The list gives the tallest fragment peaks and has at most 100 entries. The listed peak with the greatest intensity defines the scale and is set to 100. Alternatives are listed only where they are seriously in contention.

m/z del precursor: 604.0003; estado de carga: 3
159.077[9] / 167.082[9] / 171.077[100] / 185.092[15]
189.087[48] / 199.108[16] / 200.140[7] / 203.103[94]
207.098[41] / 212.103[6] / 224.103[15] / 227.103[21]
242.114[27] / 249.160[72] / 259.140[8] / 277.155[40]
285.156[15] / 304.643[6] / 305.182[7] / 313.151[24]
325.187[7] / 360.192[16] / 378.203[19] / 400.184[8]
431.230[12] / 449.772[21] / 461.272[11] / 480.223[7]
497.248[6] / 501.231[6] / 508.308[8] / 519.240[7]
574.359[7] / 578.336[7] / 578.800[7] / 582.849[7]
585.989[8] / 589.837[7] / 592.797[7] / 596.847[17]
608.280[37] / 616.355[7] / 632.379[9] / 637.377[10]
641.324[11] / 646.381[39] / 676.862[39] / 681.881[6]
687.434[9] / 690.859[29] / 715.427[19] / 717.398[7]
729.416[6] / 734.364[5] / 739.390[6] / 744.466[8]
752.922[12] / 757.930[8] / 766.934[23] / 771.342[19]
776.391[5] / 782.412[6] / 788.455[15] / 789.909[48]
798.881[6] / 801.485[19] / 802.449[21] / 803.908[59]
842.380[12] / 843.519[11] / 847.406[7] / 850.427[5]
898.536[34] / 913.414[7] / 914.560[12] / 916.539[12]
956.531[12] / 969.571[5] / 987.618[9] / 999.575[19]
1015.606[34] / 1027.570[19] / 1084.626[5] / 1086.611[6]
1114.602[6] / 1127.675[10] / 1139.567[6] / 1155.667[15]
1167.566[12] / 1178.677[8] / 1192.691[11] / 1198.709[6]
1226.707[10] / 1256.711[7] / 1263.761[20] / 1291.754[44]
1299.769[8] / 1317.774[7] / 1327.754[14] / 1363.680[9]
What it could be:
#1 LYTAKGLFRAAVPSGAST [fairly confident]
Mods: none; Elemental formula: C82H132N22O24; Calculated monoisotopic mass: 1808.9785 Da; Backbone bonds with an ion: 6 of 17; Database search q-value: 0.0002; Observed mass: 1808.979 Da; Stretches of unproven order: L1-Y2, A4-A11, P13-G15, S17-T18
Fragment assignments: y2-H2O 189.09 | y2 207.10 | int PSG-H2O 224.10 | int PSG 242.11 | a2 249.16 | b2 277.16 | int PSGA 313.15 | b3-H2O 360.19 | b3 378.20 | int PSGAS 400.18 | b4-H2O 431.23 | y6-H2O 501.23 | y6 519.24 | b11++ 596.85 | b12-H2O++ 637.38 | b12++ 646.38 | b15-H2O++ 757.93 | b15++ 766.93 | b16++ 802.45 | b11 1192.69 | a12 1263.76 | b12 1291.75

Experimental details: Enzyme field: none; sample not digested. The experiment used Q Exactive as its mass spectrometer.